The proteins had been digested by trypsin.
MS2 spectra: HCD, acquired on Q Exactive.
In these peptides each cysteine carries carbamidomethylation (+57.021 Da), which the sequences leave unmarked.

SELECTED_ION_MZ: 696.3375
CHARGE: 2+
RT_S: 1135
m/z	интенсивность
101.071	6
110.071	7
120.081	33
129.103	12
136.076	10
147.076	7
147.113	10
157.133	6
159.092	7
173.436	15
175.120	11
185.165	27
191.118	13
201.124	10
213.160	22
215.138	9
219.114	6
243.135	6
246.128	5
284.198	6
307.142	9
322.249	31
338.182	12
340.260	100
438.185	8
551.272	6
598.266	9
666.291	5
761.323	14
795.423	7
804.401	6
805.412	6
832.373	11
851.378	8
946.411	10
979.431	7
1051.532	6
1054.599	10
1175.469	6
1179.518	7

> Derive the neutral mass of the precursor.
Using (m/z − 1.00728) × 2, the mass is 1390.660 Da.

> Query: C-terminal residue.
The residue is lysine (K).

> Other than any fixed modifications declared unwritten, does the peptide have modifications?
Negative.

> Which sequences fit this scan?
1) VLAEGAGQDLMCK (near certain)

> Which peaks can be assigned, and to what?
101.071 immonium Q; 129.103 y1-H2O; 147.113 y1; 185.165 a2; 213.160 b2; 284.198 b3; 307.142 y2; 438.185 y3; 551.272 y4; 666.291 y5; 851.378 y7; 979.431 y9; 1179.518 y11

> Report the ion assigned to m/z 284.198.
m/z 284.198 is labelled b3, which refers to the first 3 residues (VLA), charge 1+.

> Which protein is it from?
ATP-dependent 6-phosphofructokinase 7 (PFK7, Q9C5J7), residues 316 to 328.